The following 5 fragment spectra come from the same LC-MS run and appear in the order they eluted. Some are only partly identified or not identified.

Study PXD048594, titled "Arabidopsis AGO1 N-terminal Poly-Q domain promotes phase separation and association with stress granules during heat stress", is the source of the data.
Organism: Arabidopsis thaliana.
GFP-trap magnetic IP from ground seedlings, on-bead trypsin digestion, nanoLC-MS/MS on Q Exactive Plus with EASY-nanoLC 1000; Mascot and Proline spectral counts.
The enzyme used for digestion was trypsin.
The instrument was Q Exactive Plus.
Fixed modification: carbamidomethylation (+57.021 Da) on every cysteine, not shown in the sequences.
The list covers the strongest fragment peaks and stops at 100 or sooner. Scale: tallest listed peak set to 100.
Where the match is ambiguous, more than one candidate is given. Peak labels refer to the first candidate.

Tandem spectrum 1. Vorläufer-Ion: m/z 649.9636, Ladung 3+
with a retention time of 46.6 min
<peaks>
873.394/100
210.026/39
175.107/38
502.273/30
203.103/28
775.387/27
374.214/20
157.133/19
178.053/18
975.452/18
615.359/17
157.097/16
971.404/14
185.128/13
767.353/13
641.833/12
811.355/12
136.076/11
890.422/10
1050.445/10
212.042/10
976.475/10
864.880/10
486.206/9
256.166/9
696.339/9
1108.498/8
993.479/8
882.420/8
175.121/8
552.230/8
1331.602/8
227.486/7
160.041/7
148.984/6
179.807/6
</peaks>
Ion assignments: 873.394 is y15++, 175.107 is a2, 502.273 is y5, 203.103 is b2, 775.387 is y7, 374.214 is y4, 615.359 is y6, 767.353 is y13++, 890.422 is y8, 1050.445 is y9, 864.880 is y15-NH3++, 696.339 is internal-PDRQQA, 175.121 is y1
Possible peptides:
1. TTPDRQQACN[Deamidated]CIQGAAR	98%
Chemical formula: C75H126N28O29S2; Intensity explained: 54%; Observed mass: 1946.869 Da

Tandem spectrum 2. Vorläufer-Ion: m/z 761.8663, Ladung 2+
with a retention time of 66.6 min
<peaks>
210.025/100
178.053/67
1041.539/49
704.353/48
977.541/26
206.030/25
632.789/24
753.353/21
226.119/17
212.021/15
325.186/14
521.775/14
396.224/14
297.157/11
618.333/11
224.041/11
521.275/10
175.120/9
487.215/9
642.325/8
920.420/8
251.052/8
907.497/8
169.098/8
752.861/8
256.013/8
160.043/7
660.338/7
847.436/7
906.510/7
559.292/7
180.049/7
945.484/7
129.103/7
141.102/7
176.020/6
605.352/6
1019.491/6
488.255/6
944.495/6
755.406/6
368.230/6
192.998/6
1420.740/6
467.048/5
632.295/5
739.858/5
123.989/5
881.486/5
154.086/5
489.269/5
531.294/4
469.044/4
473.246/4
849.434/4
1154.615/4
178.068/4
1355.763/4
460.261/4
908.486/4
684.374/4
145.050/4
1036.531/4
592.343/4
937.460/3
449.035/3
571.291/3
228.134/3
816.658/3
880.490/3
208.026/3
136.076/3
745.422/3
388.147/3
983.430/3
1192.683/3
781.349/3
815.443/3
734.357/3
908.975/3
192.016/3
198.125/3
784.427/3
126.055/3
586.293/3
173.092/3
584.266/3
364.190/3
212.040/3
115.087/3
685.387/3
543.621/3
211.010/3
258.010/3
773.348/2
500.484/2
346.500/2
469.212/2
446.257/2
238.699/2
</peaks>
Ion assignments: 704.353 is y13++, 753.353 is parent-NH3++, 618.333 is y5, 175.120 is y1, 487.215 is b5, 920.420 is y8-NH3, 752.861 is parent-H2O++, 559.292 is y10-H2O++, 1019.491 is y9-NH3, 1036.531 is y9, 937.460 is y8, 388.147 is b4, 586.293 is b6, 773.348 is b8-NH3, 469.212 is b5-H2O
Possible peptides:
1. N[Deamidated]GSQVVFGDERGTR	55%
2. something unlisted	45%
Observed mass: 1521.718 Da

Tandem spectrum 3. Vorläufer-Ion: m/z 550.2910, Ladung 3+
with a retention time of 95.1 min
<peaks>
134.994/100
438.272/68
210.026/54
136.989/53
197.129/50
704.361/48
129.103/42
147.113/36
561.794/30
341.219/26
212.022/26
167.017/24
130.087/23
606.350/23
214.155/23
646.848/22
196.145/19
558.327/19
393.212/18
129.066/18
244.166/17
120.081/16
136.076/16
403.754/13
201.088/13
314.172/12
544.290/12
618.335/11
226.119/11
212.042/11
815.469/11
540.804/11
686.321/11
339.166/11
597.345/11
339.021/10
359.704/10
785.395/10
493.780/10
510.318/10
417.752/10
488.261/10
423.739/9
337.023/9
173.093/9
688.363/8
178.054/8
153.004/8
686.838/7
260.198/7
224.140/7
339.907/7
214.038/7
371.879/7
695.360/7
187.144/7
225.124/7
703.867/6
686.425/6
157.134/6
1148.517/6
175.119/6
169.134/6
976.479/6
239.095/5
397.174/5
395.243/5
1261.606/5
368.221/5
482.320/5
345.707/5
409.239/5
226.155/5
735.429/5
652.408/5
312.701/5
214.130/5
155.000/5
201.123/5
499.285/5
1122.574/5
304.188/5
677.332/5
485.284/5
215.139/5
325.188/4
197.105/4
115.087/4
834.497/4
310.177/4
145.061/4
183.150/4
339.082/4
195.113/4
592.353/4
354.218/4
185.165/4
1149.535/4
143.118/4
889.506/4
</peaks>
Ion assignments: 704.361 is y12++, 129.103 is y1-H2O, 147.113 is y1, 561.794 is y9++, 130.087 is y1-NH3, 214.155 is a2, 646.848 is y11++, 120.081 is imm F, 544.290 is parent-H2O+++, 618.335 is y10++, 339.166 is b3-H2O, 488.261 is y8++, 423.739 is y7++, 260.198 is y2, 224.140 is b2-H2O, 695.360 is y12-H2O++, 225.124 is b2-NH3, 397.174 is b4-NH3, 1122.574 is y9
Possible peptides:
1. QIN[Deamidated]GLFEEREATIK	90%
Chemical formula: C72H117N19O25; Intensity explained: 25%; Observed mass: 1647.851 Da

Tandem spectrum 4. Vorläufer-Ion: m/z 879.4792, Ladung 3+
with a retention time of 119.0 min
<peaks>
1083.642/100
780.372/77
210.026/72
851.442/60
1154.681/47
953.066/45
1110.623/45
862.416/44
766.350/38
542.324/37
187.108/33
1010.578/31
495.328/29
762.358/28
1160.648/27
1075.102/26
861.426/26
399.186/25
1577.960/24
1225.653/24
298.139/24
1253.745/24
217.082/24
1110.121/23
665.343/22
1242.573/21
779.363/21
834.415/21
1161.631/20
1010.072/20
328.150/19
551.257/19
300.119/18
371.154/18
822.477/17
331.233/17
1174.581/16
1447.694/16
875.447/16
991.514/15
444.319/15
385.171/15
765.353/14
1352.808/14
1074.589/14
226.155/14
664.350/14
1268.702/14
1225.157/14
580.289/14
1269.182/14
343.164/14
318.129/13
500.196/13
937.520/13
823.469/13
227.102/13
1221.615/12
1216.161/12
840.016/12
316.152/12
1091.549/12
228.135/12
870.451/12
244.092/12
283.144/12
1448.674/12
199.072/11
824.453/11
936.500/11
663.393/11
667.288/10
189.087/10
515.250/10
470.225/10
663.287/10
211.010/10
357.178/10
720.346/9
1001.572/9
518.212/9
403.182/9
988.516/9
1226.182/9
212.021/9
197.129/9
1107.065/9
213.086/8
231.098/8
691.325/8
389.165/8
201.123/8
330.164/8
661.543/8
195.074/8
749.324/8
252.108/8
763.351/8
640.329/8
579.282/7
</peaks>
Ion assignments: 1083.642 is y10, 1154.681 is y11, 953.066 is y18++, 1110.623 is y21++ isotope, 542.324 is y10++, 187.108 is b2, 1010.578 is y19++ isotope, 495.328 is internal-PKVVA, 1160.648 is y22++, 399.186 is b4-H2O, 1577.960 is y15, 1225.653 is y23++ isotope, 298.139 is b3-H2O, 1253.745 is y12, 1110.121 is y21++, 1010.072 is y19++, 328.150 is internal-PET, 300.119 is internal-SET-H2O, 331.233 is y3, 444.319 is y4, 1352.808 is y13, 1074.589 is y20++, 1268.702 is y24++, 1225.157 is y23++, 318.129 is internal-SET, 1216.161 is y23-H2O++, 840.016 is y16++, 316.152 is b3, 470.225 is b5-H2O, 1001.572 is y19-NH3++, 389.165 is internal-SETA, 640.329 is internal-PTAEQI
Possible peptides:
1. VSETAENPETPKVVAPTAEQILAIK as its M+1 isotope	98%
Chemical formula: C116H195N29O40; Intensity explained: 41%; Observed mass: 2635.416 Da (M+1 peak)

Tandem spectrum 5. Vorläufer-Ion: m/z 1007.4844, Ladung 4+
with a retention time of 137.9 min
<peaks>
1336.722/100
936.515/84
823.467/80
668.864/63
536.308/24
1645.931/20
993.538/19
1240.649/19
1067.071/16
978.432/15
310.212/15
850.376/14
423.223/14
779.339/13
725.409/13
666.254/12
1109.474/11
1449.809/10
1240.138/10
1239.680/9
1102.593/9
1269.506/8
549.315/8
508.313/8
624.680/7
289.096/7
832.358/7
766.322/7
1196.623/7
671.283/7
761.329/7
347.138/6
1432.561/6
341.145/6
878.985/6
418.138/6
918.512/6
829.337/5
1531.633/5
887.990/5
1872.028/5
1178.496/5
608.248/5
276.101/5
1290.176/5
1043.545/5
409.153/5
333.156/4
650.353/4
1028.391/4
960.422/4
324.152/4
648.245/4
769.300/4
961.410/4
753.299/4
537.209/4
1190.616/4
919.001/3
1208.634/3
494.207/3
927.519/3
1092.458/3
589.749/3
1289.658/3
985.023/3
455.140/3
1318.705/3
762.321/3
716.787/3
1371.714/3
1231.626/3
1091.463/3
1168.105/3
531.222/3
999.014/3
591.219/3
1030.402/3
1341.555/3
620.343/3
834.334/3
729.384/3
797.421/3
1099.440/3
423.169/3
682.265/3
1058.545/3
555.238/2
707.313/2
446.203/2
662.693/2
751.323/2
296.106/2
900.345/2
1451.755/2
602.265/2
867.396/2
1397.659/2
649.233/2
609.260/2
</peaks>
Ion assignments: 1336.722 is y12, 936.515 is y17++, 823.467 is y15++, 668.864 is y12++, 536.308 is internal-PEPVL, 1645.931 is y15, 993.538 is y18++, 1067.071 is y19++, 978.432 is b8, 310.212 is internal-PVL, 850.376 is b7, 423.223 is internal-PEPV, 779.339 is b6, 725.409 is y13++, 666.254 is b5, 1109.474 is b9, 1449.809 is y13, 1239.680 is y11, 1102.593 is y20++, 1269.506 is b10, 549.315 is y15+++, 624.680 is y17+++, 289.096 is internal-CQ, 832.358 is b7-H2O, 761.329 is b6-H2O, 1432.561 is b11, 341.145 is internal-NPE, 878.985 is y16-H2O++, 418.138 is internal-CQE, 1531.633 is b12, 887.990 is y16++, 1872.028 is y17, 276.101 is internal-GM[Oxidation]A, 1043.545 is y9, 409.153 is b3, 333.156 is internal-AFN, 960.422 is b8-H2O, 648.245 is b5-H2O, 961.410 is b8-NH3, 537.209 is b4, 927.519 is y17-H2O++, 1092.458 is b9-NH3, 985.023 is y18-NH3++, 455.140 is internal-MCY, 1318.705 is y12-H2O, 762.321 is b6-NH3, 1091.463 is b9-H2O, 531.222 is internal-CQEL, 620.343 is y11++, 729.384 is y6, 423.169 is internal-CYV, 1058.545 is y19-NH3++, 662.693 is y18+++, 649.233 is b5-NH3
Possible peptides:
1. TFCQELAQMCYVSGM[Oxidation]AFNPEPVLPPVSARPEQVEK as its M+1 isotope	99%
Chemical formula: C176H273N45O55S4; Intensity explained: 79%; Observed mass: 4025.908 Da (M+1 peak)